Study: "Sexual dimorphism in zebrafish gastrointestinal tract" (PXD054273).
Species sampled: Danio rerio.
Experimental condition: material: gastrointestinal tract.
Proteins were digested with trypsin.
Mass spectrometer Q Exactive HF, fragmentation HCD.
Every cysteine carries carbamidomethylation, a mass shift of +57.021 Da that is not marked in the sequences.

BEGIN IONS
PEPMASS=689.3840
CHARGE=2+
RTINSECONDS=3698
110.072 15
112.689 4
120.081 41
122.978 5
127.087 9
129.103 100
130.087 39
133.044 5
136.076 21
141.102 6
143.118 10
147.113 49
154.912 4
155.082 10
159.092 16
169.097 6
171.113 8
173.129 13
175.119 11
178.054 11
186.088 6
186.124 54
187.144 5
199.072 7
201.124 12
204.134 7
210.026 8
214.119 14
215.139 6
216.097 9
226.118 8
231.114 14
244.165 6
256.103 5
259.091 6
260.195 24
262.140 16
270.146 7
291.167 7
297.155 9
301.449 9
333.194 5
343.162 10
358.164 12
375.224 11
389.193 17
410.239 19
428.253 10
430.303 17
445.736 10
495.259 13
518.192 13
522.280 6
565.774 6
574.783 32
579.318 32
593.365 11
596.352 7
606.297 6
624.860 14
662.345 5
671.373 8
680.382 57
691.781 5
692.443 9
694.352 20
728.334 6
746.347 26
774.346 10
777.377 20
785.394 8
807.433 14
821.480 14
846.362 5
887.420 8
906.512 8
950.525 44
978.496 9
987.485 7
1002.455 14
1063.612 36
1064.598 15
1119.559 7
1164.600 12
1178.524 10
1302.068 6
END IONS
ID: EGKLEEVYGLLK
Confidence: 99%
Modified residues: none; Monoisotopic mass: 1376.7551 Da; Explained intensity: 40%; Neutral mass: 1376.753 Da
Assigned peaks: 147.113 -> y1, 260.195 -> y2, 430.303 -> y4, 593.365 -> y5, 692.443 -> y6, 821.480 -> y7, 950.525 -> y8, 1063.612 -> y9, 596.352 -> y10^2, 624.860 -> y11^2, 428.253 -> b4, 785.394 -> b7, 129.103 -> y1-H2O, 130.087 -> y1-NH3, 297.155 -> b3-H2O, 410.239 -> b4-H2O, 987.485 -> b9-H2O, 680.382 -> prec-H2O^2, 358.164 -> internal-EEV, 136.076 -> imm(Y)